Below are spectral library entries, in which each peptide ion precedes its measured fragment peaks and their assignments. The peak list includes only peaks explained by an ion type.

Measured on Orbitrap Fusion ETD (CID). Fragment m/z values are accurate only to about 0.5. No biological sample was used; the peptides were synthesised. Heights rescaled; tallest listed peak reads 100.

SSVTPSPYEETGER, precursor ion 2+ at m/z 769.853
[
256.2,4.1 b3-H2O
357.2,8.6 b4-H2O
375.2,18.6 b4
376.2,2.4 b4 M+1
462.2,2.2 y4
490.8,3.0 y8²⁺
541.2,2.8 b6-H2O
559.3,3.8 b6
583.0,46.0 y10²⁺
591.3,3.6 y5
624.4,2.6 y11-H2O²⁺
633.4,49.7 y11²⁺
656.5,2.2 b7
683.0,7.4 y12²⁺
720.4,2.3 y6
760.7,17.1 p-H2O²⁺
819.4,1.3 b8
948.5,1.7 b9
980.5,18.3 y8
981.4,5.9 y8 M+1
1067.6,4.7 y9
1068.6,1.8 y9 M+1
1077.5,1.4 b10
1146.6,2.4 y10-H2O
1164.5,100.0 y10
1165.5,42.7 y10 M+1
1265.6,12.4 y11
1266.5,6.8 y11 M+1
]
Estimated probability: 0.99

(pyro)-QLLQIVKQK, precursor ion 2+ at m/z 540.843
[
225.2,3.5 b2
257.1,15.6 y2-H2O
258.2,23.5 y2-NH3
275.2,20.9 y2
310.2,11.7 a3
338.2,45.8 b3
372.4,17.4 y6²⁺
385.2,15.2 y3-H2O
403.3,70.3 y3
404.2,11.9 y3 M+1
429.0,37.2 y7²⁺
438.3,5.9 a4
466.2,78.3 b4
467.2,18.7 b4 M+1
484.4,10.0 y4-H2O
485.3,11.9 y4-NH3 or y8²⁺
502.3,100.0 y4
503.4,23.5 y4 M+1
532.3,45.1 p-H2O²⁺
551.4,16.0 a5
562.4,4.0 b5-NH3
579.4,92.7 b5
580.3,24.8 b5 M+1
597.4,7.8 y5-H2O
598.4,10.8 y5-NH3
615.4,91.9 y5
616.4,28.2 y5 M+1
678.5,25.7 b6
679.6,7.4 b6 M+1
725.6,3.7 y6-H2O
726.5,18.7 y6-NH3
727.6,4.6 y6-NH3 M+1
743.5,28.0 y6
744.5,9.6 y6 M+1
916.6,9.6 b8-H2O
934.6,24.9 b8
935.6,14.3 b8 M+1
]
Estimated probability: 0.99

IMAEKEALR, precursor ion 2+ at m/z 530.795
[
175.1,6.3 y1
217.2,25.5 a2
245.2,17.9 b2
316.2,7.5 b3
359.2,14.5 y3
360.3,2.8 y3 M+1
373.3,2.3 y6²⁺
408.9,93.3 y7²⁺
417.2,5.1 a4
445.3,9.1 b4
446.3,3.4 b4 M+1
474.4,91.1 y8²⁺
488.3,34.4 y4
489.3,9.4 y4 M+1
521.6,36.3 p-H2O²⁺
573.3,2.4 b5
616.4,37.4 y5
617.4,10.2 y5 M+1
684.4,3.3 b6-H2O
702.4,7.0 b6
703.4,2.5 b6 M+1
745.5,27.0 y6
746.5,8.3 y6 M+1
773.4,3.1 b7
798.5,2.7 y7-H2O
799.5,3.5 y7-NH3
816.5,100.0 y7
817.5,36.7 y7 M+1
886.5,7.2 b8
887.5,3.9 b8 M+1
947.5,6.3 y8
948.5,2.9 y8 M+1
]
Estimated probability: 0.99

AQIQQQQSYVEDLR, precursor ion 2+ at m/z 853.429
[
288.2,40.9 y2
313.3,9.7 b3
403.3,22.8 y3
441.3,10.3 b4 or y7²⁺
532.3,67.6 y4
533.3,11.9 y4 M+1
552.3,9.4 b5-NH3
569.4,19.3 b5
624.6,6.5 y10-H2O²⁺
631.4,68.4 y5
632.4,13.6 y5 M+1
680.4,18.7 b6-NH3
697.5,52.1 y11²⁺
754.1,100.0 y12²⁺
794.4,49.8 y6
795.4,12.7 y6 M+1
808.5,19.4 b7-NH3
825.5,29.8 b7
826.6,12.2 b7 M+1
844.4,6.2 p-H2O²⁺
881.5,99.6 y7
882.5,26.7 y7 M+1
895.5,6.5 b8-NH3
912.5,14.9 b8
991.5,6.7 y8-H2O
992.5,11.8 y8-NH3
1009.5,74.2 y8
1010.5,23.5 y8 M+1
1057.5,10.0 b9-H2O
1058.5,11.8 b9-NH3
1075.5,24.6 b9
1076.5,10.6 b9 M+1
1120.5,12.9 y9-NH3
1137.5,76.4 y9
1138.5,28.0 y9 M+1
1156.6,8.5 b10-H2O
1157.5,15.3 b10-NH3
1174.6,41.6 b10
1175.5,17.6 b10 M+1
1248.6,16.2 y10-NH3
1249.6,6.6 y10-NH3 M+1
1265.6,76.2 y10
1266.6,32.6 y10 M+1
1303.6,19.4 b11
1304.6,10.5 b11 M+1
1393.7,39.1 y11
1394.7,20.5 y11 M+1
1418.6,14.8 b12
1419.6,10.4 b12 M+1
1506.7,12.7 y12
1507.7,8.0 y12 M+1
1531.7,11.3 b13
1532.7,9.7 b13 M+1
]
Estimated probability: 0.99

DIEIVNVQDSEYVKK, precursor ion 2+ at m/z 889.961
[
275.3,4.5 y2
358.2,29.7 b3
471.3,28.7 b4
472.2,4.4 b4 M+1
537.4,10.8 y4
570.4,13.0 b5
571.3,4.3 b5 M+1
605.3,4.7 y10²⁺
654.9,18.3 y11²⁺
667.4,5.1 b6-NH3
684.4,8.8 b6
711.6,36.1 y12²⁺
753.4,51.4 y6
754.5,11.2 y6 M+1
776.0,35.6 y13²⁺
783.4,29.2 b7
784.4,9.7 b7 M+1
832.6,26.6 y14²⁺
850.4,7.6 y7-H2O
868.4,27.0 y7
869.4,7.2 y7 M+1
881.3,31.8 p-H2O²⁺
978.5,7.9 y8-H2O
979.5,17.9 y8-NH3
980.5,5.6 y8-NH3 M+1
996.5,54.8 y8
997.5,18.6 y8 M+1
1026.5,9.4 b9
1095.5,34.2 y9
1096.6,9.8 y9 M+1
1191.6,4.5 y10-H2O
1192.5,17.0 y10-NH3
1193.5,6.0 y10-NH3 M+1
1209.6,100.0 y10
1210.6,42.1 y10 M+1
1291.6,9.5 y11-NH3
1308.7,54.8 y11
1309.7,27.2 y11 M+1
1405.6,4.4 b12
1421.8,7.4 y12
1422.8,4.6 y12 M+1
1504.6,7.2 b13
]
Estimated probability: 0.99

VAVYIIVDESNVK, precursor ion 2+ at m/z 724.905
[
360.2,27.8 y3
447.3,41.9 y4
518.3,12.1 a5
546.4,42.8 b5
576.3,20.3 y5
590.4,23.9 y10²⁺
639.6,11.9 y11²⁺
659.4,50.7 b6
660.4,20.3 b6 M+1
691.3,59.3 y6
715.7,100.0 p-H2O²⁺
758.5,33.1 b7
759.4,11.9 b7 M+1
772.4,14.6 y7-H2O
790.4,65.6 y7
791.4,19.2 y7 M+1
873.5,12.8 b8
903.5,79.9 y8
904.5,28.6 y8 M+1
1002.5,25.5 b9
1016.5,29.9 y9
1017.5,14.4 y9 M+1
1089.5,31.8 b10
1090.5,22.0 b10 M+1
1179.7,24.8 y10
1180.6,12.3 y10 M+1
1302.6,22.1 b12
1303.7,17.8 b12 M+1
]
Estimated probability: 0.99